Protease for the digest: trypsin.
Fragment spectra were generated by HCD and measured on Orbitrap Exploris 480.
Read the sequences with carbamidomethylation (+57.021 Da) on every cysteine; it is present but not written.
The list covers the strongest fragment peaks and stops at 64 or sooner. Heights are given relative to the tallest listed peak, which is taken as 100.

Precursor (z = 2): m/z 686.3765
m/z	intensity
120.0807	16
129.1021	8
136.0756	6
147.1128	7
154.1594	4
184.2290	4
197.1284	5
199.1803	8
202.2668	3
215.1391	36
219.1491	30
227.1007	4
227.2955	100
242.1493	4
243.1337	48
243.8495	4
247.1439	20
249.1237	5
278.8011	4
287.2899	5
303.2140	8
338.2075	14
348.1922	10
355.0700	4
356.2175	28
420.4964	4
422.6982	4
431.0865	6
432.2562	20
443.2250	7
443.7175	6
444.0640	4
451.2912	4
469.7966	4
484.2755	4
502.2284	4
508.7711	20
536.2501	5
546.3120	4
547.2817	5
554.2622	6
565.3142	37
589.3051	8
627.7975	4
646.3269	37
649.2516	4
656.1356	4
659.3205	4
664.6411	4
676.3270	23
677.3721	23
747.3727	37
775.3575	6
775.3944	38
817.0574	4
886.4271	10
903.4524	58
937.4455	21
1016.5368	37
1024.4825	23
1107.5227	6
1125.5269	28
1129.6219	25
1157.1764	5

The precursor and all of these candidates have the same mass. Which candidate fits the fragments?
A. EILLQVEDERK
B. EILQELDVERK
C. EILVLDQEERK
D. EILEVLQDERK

A
The number of matched b and y ions is 13 for A, 10 for B, 9 for C and 10 for D.

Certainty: 99%
Assigned peaks: [(129.1021, "y1-H2O"), (147.1128, "y1"), (215.1391, "a2"), (242.1493, "internal LQ"), (243.1337, "b2"), (303.2140, "y2"), (338.2075, "b3-H2O"), (356.2175, "b3"), (432.2562, "y3"), (443.2250, "y7-H2O^2"), (443.7175, "y7-NH3^2"), (451.2912, "b4-H2O"), (508.7711, "y8^2"), (547.2817, "y4"), (565.3142, "y9^2"), (676.3270, "y5"), (677.3721, "precursor-H2O^2"), (775.3944, "y6"), (886.4271, "y7-NH3"), (903.4524, "y7"), (1016.5368, "y8"), (1129.6219, "y9")]